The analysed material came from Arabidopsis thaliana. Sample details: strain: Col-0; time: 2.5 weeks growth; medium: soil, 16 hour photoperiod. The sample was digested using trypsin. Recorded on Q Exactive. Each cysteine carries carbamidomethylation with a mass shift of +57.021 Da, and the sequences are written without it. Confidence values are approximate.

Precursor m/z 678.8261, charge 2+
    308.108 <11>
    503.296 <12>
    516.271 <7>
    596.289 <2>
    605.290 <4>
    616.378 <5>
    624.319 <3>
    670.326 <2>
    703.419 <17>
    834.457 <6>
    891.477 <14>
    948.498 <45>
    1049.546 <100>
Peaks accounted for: 503.30 is y5, 616.38 is y6, 703.42 is y7, 834.46 is y8, 891.48 is y9, 948.50 is y10, 1049.55 is y11, 605.29 is y12++, 308.11 is b2, 516.27 is y11-H2O++, 596.29 is y12-H2O++
Best candidate: FCTGGMSLGAISR
ID confidence: confident, 99%
Elemental formula: C56H93N17O18S2; Theoretical neutral mass: 1355.6326 Da; Precursor mass error: +3.7 ppm; Share of listed intensity explained: 98%; Backbone bonds with an ion: 8 of 12; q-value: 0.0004; Order taken from the database: G9-R13